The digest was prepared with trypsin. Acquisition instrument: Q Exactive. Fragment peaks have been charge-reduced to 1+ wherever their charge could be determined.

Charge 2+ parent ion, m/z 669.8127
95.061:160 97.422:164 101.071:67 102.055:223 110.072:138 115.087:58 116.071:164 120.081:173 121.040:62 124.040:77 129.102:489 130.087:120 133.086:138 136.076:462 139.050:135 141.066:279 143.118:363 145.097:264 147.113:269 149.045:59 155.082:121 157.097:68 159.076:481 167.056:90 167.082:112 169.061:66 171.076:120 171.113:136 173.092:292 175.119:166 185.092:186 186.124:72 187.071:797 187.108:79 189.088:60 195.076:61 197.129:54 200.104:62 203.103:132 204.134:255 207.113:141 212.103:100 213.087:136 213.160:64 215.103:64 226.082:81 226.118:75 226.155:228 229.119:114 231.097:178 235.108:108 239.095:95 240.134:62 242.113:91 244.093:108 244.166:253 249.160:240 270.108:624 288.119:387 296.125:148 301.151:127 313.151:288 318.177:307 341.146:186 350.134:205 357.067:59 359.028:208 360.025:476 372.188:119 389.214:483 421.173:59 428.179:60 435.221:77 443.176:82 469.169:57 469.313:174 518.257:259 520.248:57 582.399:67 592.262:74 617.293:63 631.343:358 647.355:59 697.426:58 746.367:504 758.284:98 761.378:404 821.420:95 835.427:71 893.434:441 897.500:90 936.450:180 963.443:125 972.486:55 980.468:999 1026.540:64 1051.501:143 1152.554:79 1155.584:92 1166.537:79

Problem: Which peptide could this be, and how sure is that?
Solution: GETASFDIEANGK
Posterior probability: 0.99

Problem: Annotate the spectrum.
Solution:
y1	147.11
y2	204.13
y3	318.18
y4	389.21
y5	518.26
y6	631.34
y7	746.37
y8	893.43
y9	980.47
y10	1051.50
y11	1152.55
b2	187.07
b3	288.12
y1-H2O	129.10
y1-NH3	130.09
y2-H2O	186.12
y2-NH3	187.11
y3-NH3	301.15
y4-NH3	372.19
y9-NH3	963.44
b2-H2O	169.06
b3-H2O	270.11
b4-H2O	341.15
b5-H2O	428.18
a2	159.08
TA-CO internal	145.10
TA-H2O internal	155.08
TA internal	173.09
ET-CO internal	203.10
SF-CO internal	207.11
ET-H2O internal	213.09
DI internal	229.12
ET internal	231.10
SF internal	235.11
SFD internal	350.13
ASFD internal	421.17
immonium E	102.06
immonium F	120.08

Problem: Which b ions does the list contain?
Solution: b2 and b3.

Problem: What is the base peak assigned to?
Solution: m/z 980.468 is assigned as y9, that is, the last 9 residues (SFDIEANGK), charge 1+.

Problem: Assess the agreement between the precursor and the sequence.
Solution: The deviation from the calculated m/z of 669.8122 is +0.7 ppm.